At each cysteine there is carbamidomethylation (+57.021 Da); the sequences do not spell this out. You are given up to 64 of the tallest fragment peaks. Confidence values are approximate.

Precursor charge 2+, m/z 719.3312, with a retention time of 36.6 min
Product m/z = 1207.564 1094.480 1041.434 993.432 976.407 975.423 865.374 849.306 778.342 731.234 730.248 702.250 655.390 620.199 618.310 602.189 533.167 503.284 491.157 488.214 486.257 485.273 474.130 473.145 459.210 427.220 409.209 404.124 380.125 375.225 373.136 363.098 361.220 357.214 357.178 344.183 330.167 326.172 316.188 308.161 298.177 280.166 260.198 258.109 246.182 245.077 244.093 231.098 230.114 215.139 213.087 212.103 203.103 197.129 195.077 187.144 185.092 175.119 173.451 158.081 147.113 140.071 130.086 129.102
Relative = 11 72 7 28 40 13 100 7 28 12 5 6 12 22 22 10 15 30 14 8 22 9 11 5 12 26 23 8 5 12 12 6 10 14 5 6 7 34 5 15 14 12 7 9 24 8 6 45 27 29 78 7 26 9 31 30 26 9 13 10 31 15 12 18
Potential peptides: {"ETITQSCDQEVK": "99%"}
Mods: only the fixed ones; Precursor error: +1.8 ppm; Share of listed intensity explained: 74%; Bonds covered: 10 of 11; Organism: Fusobacterium nucleatum; Residues whose order the peaks leave open: E1-T2
Explained peaks:
ion	m/z
y1-H2O	129.102
y1-NH3	130.086
y1	147.113
internal TI-CO	187.144
internal TI-H2O	197.129
a2	203.103
internal TQ-H2O	212.103
b2-H2O	213.087
internal TI	215.139
internal TQ	230.114
b2	231.098
internal DQ	244.093
y2	246.182
internal QE	258.109
a3	316.188
b3-H2O	326.172
b3	344.183
internal QEV	357.178
y3-H2O	357.214
internal SCD	363.098
internal DQE	373.136
y3	375.225
internal CDQ	404.124
b4-H2O	427.220
y4-H2O	485.273
y4-NH3	486.257
y8-H2O 2+	488.214
internal QSCD	491.157
y4	503.284
internal CDQE	533.167
y5	618.310
y6	778.342
y7	865.374
y8-H2O	975.423
y8-NH3	976.407
y8	993.432
y9	1094.480
y10	1207.564

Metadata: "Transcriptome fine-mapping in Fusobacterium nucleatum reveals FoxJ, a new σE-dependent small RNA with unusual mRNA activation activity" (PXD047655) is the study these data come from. The sample comes from Fusobacterium nucleatum subsp. nucleatum ATCC 23726. Recorded for this sample: strain: ATCC 23726; material: cells; genome: NZ_CP028109.1. The protease used was trypsin. Mass spectrometer: Orbitrap Fusion. Fragmentation method: HCD.